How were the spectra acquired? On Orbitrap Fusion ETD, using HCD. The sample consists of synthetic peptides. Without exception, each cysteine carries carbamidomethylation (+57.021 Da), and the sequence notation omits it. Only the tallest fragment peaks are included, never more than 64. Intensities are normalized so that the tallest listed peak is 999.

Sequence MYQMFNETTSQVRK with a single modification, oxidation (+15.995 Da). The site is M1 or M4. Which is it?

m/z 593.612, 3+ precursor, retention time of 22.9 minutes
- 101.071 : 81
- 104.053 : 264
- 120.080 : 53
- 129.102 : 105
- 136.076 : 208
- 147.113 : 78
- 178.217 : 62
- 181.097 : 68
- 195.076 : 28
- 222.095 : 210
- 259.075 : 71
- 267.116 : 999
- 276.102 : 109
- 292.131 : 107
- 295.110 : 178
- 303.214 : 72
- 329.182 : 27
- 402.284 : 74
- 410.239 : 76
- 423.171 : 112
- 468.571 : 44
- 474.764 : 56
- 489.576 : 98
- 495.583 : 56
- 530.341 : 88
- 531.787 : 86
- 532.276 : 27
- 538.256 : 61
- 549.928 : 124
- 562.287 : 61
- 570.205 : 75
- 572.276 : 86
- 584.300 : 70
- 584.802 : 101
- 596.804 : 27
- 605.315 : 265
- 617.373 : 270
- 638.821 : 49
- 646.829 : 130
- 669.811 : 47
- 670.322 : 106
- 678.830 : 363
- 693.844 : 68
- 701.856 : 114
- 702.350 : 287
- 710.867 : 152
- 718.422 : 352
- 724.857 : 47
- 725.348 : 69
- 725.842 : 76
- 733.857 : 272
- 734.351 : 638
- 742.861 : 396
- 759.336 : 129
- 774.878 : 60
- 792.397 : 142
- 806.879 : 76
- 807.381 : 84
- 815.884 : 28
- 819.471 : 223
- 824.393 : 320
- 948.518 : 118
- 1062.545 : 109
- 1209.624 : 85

Modification site M4, peptide MYQM[Oxidation]FNETTSQVRK. y11++ at 678.830, y12++ at 742.861 and y13++ at 824.393 will fit M4 but will not fit M1.

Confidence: 99%
Labelled peaks: imm(Q) (101.071), imm(M) (104.053), imm(F) (120.080), y1-H2O (129.102), imm(Y) (136.076), y1 (147.113), a2 (267.116), int QM[Oxidation] (276.102), int YQ (292.131), b2 (295.110), y2 (303.214), y3 (402.284), y7++ (410.239), b3 (423.171), y8++ (474.764), y12+++ (495.583), y4 (530.341), y9++ (531.787), y13+++ (549.928), b4 (570.205), parent-CH4SO+++ (572.276), y10-NH3++ (596.804), y10++ (605.315), y5 (617.373), y11-CH4SO++ (646.829), y11-NH3++ (670.322), y11++ (678.830), y12-CH4SO++ (710.867), y6 (718.422), y12-H2O++ (733.857), y12-NH3++ (734.351), y12++ (742.861), y13-CH4SO++ (792.397), y13-NH3++ (815.884), y7 (819.471), y13++ (824.393), y8 (948.518), y9 (1062.545), y10 (1209.624)